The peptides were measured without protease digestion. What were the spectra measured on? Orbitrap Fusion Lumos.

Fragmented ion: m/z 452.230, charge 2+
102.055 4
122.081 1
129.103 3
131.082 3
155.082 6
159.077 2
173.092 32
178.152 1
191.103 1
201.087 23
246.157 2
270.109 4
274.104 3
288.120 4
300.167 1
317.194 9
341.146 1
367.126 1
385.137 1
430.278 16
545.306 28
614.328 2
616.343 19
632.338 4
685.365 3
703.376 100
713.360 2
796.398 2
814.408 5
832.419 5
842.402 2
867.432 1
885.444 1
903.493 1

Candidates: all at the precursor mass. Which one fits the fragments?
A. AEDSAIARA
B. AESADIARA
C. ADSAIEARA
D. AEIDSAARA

B (AESADIARA). Ion types: b and y; matched: 7 for A, 10 for B, 5 for C and 6 for D.

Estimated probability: 99%
Peak labels:
102.06: imm(E)
131.08: int SA-CO
159.08: int SA
173.09: a(2)
201.09: b(2)
246.16: y(2)
270.11: b(3)-H2O
274.10: int SAD
288.12: b(3)
300.17: y(3)-NH3
317.19: y(3)
341.15: b(4)-H2O
430.28: y(4)
545.31: y(5)
616.34: y(6)
685.37: y(7)-H2O
703.38: y(7)
796.40: b(8)-H2O
814.41: b(8)
832.42: y(8)